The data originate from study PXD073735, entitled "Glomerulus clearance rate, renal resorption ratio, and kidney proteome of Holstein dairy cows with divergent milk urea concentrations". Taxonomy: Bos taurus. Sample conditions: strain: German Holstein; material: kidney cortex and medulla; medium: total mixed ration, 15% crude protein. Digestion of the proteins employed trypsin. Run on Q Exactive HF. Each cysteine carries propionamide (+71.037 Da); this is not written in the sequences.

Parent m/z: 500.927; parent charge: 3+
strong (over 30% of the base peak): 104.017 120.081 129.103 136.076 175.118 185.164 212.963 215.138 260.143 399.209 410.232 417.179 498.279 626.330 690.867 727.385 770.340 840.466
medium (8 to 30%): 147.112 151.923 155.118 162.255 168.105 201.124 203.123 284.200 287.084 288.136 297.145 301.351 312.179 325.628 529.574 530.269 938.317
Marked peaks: 175.118 (y1 +R) | 312.179 (y2 +H) | 399.209 (y3 +S) | 498.279 (y4 +V) | 626.330 (y5 +Q) | 727.385 (y6 +T) | 840.466 (y7 +L) | 288.136 (b2 +CL) | 417.179 (b3 +E) | 530.269 (b4 +L) | 260.143 (a2)
Putative IDs:
1. CLELMLTQVSHR (0.99)
Formula: C63H109N19O19S2; Monoisotopic mass: 1499.7589 Da; Bond coverage: 10 of 11; From protein: Hydroxyproline dehydrogenase (PRODH2, A6QQ74); Protein positions: 338-349; Taxon: Bos taurus; Observed mass: 1499.759 Da